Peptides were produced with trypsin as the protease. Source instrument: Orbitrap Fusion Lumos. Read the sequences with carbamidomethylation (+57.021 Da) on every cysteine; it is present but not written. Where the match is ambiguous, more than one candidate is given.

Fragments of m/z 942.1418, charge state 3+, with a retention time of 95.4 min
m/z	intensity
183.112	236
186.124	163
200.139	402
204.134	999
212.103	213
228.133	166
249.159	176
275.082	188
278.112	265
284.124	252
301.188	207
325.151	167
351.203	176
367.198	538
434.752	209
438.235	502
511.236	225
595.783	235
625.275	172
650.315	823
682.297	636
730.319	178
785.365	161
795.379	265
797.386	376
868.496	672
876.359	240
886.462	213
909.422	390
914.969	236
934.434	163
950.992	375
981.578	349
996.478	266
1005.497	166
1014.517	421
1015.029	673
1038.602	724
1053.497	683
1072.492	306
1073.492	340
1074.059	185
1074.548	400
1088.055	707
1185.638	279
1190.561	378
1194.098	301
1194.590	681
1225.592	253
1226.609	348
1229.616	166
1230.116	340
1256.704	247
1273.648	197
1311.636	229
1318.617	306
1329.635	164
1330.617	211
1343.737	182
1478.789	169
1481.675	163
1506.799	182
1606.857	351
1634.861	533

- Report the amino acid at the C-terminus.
  That is lysine (K).

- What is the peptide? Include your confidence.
  RLGALSGAAALGFASYGAHGAQFPDAYGK
P(correct): 99%

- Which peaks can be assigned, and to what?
  y2-H2O at 186.124, y2 at 204.134, int(PDA) at 284.124, y3 at 367.198, b10(2+) at 434.752, y4 at 438.235, y11(2+) at 595.783, y6 at 650.315, y7 at 797.386, b10 at 868.496, b19(2+) at 886.462, b20(2+) at 914.969, b11 at 981.578, y9 at 996.478, b22(2+) at 1014.517, b12 at 1038.602, y10 at 1053.497, b23(2+) at 1088.055, y11 at 1190.561, b25(2+) at 1194.098, b25(2+) M+1 at 1194.590, b26(2+) at 1229.616, b26(2+) M+1 at 1230.116, b14 at 1256.704, y13 at 1318.617, b15 at 1343.737, y14 at 1481.675, b16 at 1506.799, a18 at 1606.857, b18 at 1634.861
Further peaks fit a co-eluting peptide: QVDLCNYVSVNGATAHPHIENDGTVYNIGNCFGK/4 at m/z 941.68, with b2 at 228.133, y3 at 351.203, y5 at 625.275, y6 at 682.297, b6 at 730.319, y7 at 795.379, y8 at 909.422, y9 at 1072.492